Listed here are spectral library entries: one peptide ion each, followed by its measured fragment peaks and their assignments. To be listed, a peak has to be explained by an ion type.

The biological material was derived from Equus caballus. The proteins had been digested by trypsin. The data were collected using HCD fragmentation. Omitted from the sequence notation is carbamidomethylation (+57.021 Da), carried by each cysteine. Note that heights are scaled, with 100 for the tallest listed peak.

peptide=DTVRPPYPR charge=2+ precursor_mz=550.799
136.076 19 "imm Y"; 158.093 13 "y1-NH3"; 173.129 14 "int(TV-CO)"; 175.119 36 "y1"; 189.087 23 "a2"; 199.072 9 "b2-H2O"
201.124 7 "int(TV)"; 217.080 26 "b2"; 255.145 37 "y2-NH3"; 272.170 8 "y2"; 285.156 12 "b5²⁺"; 298.141 8 "b3-H2O"
315.172 19 "y5²⁺"; 357.224 7 "int(TVR)"; 358.177 7 "int(PPY)"; 442.757 7 "y7²⁺"; 472.252 36 "b4"; 493.282 63 "y8²⁺"
532.287 11 "y4"; 541.788 18 "prec-H2O²⁺"; 542.283 21 "prec-NH3²⁺"; 569.310 13 "b5"; 612.317 13 "y5-NH3"; 629.341 100 "y5"
768.412 25 "y6-NH3"; 801.426 29 "a7"; 829.427 33 "b7"; 867.489 12 "y7-NH3"
Confidence: high

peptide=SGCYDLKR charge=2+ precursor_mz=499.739
112.087 3 "imm R-NH3"; 117.066 28 "a2"; 133.043 100 "imm C(cam)"; 136.076 28 "imm Y"; 145.061 31 "b2"; 158.092 4 "y1-NH3"
175.119 59 "y1"; 190.065 6 "int(GC-CO)"; 218.059 15 "int(GC)"; 242.187 3 "int(LK)"; 277.095 8 "a3"; 286.187 7 "y2-NH3"
287.081 2 "b3-H2O"; 296.105 18 "int(CY-CO)"; 303.214 14 "y2"; 305.091 24 "b3"; 324.101 2 "int(CY)"; 347.696 7 "y5²⁺"
399.271 6 "y3-NH3"; 416.298 44 "y3"; 418.709 5 "y6-H2O²⁺"; 419.201 10 "y6-NH3²⁺"; 427.713 23 "y6²⁺"; 439.127 9 "int(CYD)"
456.223 19 "y7²⁺"; 496.150 2 "int(GCYD)"; 513.317 3 "y4-H2O"; 514.297 5 "y4-NH3"; 531.325 58 "y4"; 583.181 2 "b5"
676.378 4 "y5-H2O"; 677.364 7 "y5-NH3"; 694.388 86 "y5"; 837.392 4 "y6-NH3"; 854.418 27 "y6"; 911.438 13 "y7"
Confidence: very high

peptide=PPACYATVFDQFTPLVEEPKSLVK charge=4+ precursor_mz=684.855
199.108 11 "int(TP)"; 201.124 19 "int(TV)"; 211.144 41 "int(PL)"; 213.160 10 "int(LV)"; 216.099 10 "int(DQ-CO)"; 226.155 33 "int(PK)"
235.109 23 "int(YA)"; 244.092 50 "int(DQ)"; 263.103 22 "int(FD)"; 266.152 16 "b3"; 276.134 10 "int(QF)"; 310.211 19 "int(PLV)"
391.163 33 "int(FDQ)"; 426.181 28 "b4"; 525.339 23 "int(PKSLV)"; 561.254 13 "a5"; 568.296 14 "int(PLVEE)"; 589.245 33 "b5"
619.872 75 "y11²⁺"; 660.274 45 "b6"; 670.401 22 "y12²⁺"; 671.445 58 "y6"; 733.331 10 "a7"; 743.318 100 "b7-H2O"
743.929 13 "y13²⁺"; 761.325 75 "b7"; 800.489 16 "y7"; 832.401 19 "a8"; 842.386 40 "b8-H2O"; 860.399 57 "b8"
929.539 47 "y8"; 1028.591 53 "y9"; 1122.497 13 "b10"; 1141.691 14 "y10"; 1238.745 80 "y11"
Confidence: very high